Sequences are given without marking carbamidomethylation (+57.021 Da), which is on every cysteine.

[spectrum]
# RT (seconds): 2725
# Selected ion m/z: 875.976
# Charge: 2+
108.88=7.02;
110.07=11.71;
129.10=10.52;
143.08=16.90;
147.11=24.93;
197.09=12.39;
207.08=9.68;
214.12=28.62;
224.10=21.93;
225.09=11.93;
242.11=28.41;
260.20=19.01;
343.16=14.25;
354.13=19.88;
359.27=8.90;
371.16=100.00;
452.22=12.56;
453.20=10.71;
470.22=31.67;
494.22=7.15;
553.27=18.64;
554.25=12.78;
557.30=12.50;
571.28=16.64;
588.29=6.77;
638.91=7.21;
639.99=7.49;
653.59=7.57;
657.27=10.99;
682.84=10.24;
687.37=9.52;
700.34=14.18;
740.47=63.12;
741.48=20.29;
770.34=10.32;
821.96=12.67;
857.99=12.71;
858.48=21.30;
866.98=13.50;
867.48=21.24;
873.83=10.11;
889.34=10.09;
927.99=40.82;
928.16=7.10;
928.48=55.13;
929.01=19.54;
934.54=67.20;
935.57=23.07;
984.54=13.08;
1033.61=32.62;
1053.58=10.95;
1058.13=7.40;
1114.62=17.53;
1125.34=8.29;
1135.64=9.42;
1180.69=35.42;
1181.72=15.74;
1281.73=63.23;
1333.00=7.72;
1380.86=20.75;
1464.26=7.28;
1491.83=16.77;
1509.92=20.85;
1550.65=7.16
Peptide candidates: {"(ac)-QAEVTFVGHPGNLVIK": 0.99}
Mods: acetylation on the N-terminus
Chemical formula: C80H127N21O23
Calculated mass: 1749.9414 Da
Cleavages seen: 9 of 15
Precursor neutral mass: 1749.937 Da
Peak assignments:
110.07	Imm-H
129.10	y1-H2O+
143.08	a1+
147.11	y1+
214.12	a2+
224.10	b2-H2O+
225.09	b2-NH3+
242.11	b2+
260.20	y2+
343.16	a3+
354.13	b3-NH3+
371.16	b3+
452.22	b4-H2O+
453.20	b4-NH3+
470.22	b4+
553.27	b5-H2O+
554.25	b5-NH3+
571.28	b5+
740.47	y7+
866.98	p-H2O++
867.48	p-H2O++ M+1
934.54	y9+
1033.61	y10+
1180.69	y11+
1281.73	y12+
1491.83	y14-H2O+

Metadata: The sample was taken from Homo sapiens. Digestion was done with trypsin. Acquired with HCD fragmentation.